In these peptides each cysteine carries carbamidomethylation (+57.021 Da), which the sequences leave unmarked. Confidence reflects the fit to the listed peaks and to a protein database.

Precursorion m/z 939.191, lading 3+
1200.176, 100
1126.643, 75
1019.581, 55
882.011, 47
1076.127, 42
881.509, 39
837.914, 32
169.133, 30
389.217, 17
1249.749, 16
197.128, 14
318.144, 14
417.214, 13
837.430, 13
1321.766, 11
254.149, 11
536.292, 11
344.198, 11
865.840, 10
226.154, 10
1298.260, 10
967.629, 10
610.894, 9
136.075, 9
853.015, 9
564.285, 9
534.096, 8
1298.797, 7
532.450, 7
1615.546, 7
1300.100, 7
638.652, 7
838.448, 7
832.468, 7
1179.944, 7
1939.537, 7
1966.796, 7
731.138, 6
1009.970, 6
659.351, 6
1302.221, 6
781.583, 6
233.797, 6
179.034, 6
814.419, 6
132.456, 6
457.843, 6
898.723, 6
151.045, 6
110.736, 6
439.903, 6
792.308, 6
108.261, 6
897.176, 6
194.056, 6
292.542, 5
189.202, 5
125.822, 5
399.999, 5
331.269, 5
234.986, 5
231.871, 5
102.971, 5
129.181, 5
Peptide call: YGPVFTIYLGPWRPVVVLVGQEAVR
Confidence: 90%
Lower-ranked matches: none close
Formula: C136H207N33O32
Monoisotopic mass: 2814.5585 Da
Explained intensity: 61%
Backbone bonds with an ion: 9 of 24
Protein match: Cytochrome P450 2S1 (CYP2S1, Q96SQ9)
Residues: 64-88
Residues whose order the peaks leave open: Y1-G2, Y8-L9, P11-V19, G20-R25
Peak annotations:
Y immonium 136.08
int PV-CO 169.13
int PV 197.13
int GPV 254.15
b3 318.14
int PVF 344.20
a4 389.22
b4 417.21
a5 536.29
b5 564.29
y6 659.35
y15++ 853.02
y16++ 881.51
y16++ isotope 882.01
y18++ 1019.58
y19++ 1076.13
y20++ 1126.64
y21++ 1200.18
y23++ 1298.26

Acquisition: Sample from Homo sapiens. Peptides were produced with trypsin as the protease. How were the ions fragmented? By HCD.